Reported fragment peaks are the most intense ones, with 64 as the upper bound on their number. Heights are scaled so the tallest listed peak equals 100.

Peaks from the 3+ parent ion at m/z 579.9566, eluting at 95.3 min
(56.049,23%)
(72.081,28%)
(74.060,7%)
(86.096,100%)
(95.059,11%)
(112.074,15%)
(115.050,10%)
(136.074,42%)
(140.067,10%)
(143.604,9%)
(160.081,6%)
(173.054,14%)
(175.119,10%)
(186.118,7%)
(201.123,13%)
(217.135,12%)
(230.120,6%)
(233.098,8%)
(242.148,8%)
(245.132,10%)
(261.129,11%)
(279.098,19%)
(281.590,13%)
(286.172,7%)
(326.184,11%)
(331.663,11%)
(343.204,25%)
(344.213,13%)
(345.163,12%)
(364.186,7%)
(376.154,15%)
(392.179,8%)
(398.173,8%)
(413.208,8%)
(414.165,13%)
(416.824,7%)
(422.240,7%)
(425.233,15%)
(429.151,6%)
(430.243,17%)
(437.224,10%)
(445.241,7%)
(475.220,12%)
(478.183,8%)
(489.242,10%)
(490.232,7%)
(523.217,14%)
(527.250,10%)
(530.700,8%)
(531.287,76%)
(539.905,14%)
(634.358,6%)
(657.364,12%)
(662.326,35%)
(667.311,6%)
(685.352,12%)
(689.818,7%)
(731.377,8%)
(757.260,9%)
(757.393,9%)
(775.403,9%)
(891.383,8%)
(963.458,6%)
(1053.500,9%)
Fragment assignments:
72.081 → imm. V
74.060 → imm. T
86.096 → imm. L/I
136.074 → imm. Y
175.119 → y1
217.135 → internal-LM-CO
245.132 → internal-LM
261.129 → b2
279.098 → internal-YD
326.184 → y3-NH3
331.663 → y6(2+)
343.204 → y3
376.154 → b3
392.179 → internal-YDL
413.208 → y4-NH3
430.243 → y4
475.220 → internal-PVYD
489.242 → b4
523.217 → internal-YDLM
527.250 → y9(2+)
531.287 → y5
657.364 → a6
662.326 → y6
685.352 → b6
757.393 → y7-H2O
775.403 → y7
963.458 → b8
1053.500 → y9
ID: M[Oxidation]LDLPVYDLMTSPAR
Probability: 99%
Formula: C76H124N18O24S2
Theoretical neutral mass: 1736.8477 Da
Precursor error: +0.1 ppm

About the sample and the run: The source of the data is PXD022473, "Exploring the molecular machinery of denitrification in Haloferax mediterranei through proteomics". Source species: Haloferax mediterranei ATCC 33500. Conditions of this sample: strain: R-4 (ATCC 33500); material: membrane fraction (detergent micelles); genotype: wild type; treatment: anaerobic with 50 mM nitrate (denitrifying); time: 6 days anaerobic incubation; medium: 20% salt water with 0.5% yeast extract; extract: Triton X-100 solubilised membrane proteins; method: reversed-phase peptide LC, positive ESI QTOF, Auto MS/MS. Protease for the digest: trypsin. Acquired with CID fragmentation.